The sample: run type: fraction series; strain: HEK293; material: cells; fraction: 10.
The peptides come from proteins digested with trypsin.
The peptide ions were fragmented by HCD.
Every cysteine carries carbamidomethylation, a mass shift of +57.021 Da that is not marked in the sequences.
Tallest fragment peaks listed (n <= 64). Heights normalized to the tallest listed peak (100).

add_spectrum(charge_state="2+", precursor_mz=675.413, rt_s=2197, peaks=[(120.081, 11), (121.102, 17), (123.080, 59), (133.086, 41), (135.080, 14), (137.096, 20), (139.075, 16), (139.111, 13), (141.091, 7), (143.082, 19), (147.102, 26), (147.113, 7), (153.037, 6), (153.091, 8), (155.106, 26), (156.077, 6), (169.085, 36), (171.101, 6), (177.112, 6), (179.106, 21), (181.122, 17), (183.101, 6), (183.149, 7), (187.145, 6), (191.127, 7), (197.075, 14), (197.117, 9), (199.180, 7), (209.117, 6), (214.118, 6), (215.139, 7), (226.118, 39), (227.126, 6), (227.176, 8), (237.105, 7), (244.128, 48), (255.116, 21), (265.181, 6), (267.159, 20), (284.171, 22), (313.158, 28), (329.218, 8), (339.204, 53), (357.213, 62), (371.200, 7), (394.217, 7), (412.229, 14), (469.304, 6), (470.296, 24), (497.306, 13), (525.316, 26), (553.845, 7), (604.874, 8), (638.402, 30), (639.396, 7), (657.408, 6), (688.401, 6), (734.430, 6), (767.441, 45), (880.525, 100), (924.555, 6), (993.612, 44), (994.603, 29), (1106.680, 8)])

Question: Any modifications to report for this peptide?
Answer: Yes, the following: carbamylation on the N-terminus.

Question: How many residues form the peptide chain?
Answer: 11 residues.

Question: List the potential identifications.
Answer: [Carbamyl]-VTLILELLQHK
Conf.: 0.99

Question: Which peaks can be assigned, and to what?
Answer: 147.11 is y1; 284.17 is y2; 412.23 is y3; 525.32 is y4; 638.40 is y5; 767.44 is y6; 880.53 is y7; 993.61 is y8; 497.31 is y8++; 1106.68 is y9; 553.85 is y9++; 143.08 is b1; 244.13 is b2; 357.21 is b3; 470.30 is b4; 394.22 is y3-H2O; 226.12 is b2-H2O; 339.20 is b3-H2O; 329.22 is a3; 187.15 is internal TL-CO; 199.18 is internal LI-CO; 215.14 is internal TL; 227.18 is internal LI; 469.30 is internal LILE

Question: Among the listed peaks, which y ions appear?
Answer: y1, y2, y3, y4, y5, y6, y7, y8 and y9.